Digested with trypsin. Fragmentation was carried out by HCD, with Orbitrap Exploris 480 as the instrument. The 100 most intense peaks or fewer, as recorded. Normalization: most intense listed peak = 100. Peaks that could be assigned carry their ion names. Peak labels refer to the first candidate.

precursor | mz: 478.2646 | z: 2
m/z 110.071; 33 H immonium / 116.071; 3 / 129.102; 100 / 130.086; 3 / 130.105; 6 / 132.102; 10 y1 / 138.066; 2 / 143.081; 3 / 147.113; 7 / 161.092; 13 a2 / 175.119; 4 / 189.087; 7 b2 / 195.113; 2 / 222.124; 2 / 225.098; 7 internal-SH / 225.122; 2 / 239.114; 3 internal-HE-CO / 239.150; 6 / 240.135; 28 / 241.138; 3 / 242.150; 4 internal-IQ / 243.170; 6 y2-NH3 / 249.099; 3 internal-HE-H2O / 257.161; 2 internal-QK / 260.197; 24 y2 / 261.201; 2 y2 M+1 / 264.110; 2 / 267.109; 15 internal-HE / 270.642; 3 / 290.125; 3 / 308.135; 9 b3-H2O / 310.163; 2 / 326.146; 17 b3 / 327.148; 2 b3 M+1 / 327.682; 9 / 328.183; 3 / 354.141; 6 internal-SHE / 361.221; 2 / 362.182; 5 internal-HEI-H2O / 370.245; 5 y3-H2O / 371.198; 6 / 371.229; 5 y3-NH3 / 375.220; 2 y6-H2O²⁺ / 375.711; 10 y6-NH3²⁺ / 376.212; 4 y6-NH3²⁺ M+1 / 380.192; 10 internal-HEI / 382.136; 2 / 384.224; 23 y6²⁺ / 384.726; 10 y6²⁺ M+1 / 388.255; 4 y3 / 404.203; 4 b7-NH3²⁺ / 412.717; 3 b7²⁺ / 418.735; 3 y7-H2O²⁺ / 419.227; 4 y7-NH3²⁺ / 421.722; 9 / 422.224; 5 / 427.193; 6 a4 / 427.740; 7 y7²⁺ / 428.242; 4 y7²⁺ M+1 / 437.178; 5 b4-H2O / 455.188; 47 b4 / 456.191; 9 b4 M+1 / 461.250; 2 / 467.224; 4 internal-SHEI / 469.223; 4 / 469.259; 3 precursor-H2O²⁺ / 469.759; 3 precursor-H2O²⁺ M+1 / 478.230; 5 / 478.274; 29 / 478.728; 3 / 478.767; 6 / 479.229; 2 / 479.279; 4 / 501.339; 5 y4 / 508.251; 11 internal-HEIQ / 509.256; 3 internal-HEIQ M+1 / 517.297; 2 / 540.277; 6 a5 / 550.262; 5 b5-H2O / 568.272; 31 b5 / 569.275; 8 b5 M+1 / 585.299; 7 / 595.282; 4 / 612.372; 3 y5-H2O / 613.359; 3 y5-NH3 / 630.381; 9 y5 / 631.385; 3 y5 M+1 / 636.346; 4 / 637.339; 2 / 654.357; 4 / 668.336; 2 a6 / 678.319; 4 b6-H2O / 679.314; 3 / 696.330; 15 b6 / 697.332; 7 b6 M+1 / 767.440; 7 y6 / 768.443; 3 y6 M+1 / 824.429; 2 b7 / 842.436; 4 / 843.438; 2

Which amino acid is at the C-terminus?
Leucine or isoleucine [L/I].

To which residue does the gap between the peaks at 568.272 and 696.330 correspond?
A difference of 128.058 is observed; it matches glutamine (Q), residue mass 128.059.

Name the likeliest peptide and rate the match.
- TSHEIQKI - very high

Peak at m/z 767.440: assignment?
The peak at m/z 767.440 comes from y6, that is, the last 6 residues (HEIQKI), charge 1+.

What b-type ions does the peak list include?
b2, b3, b4, b5, b6 and b7.

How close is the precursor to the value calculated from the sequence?
Error in ppm: +1.3 (calculated m/z 478.2640).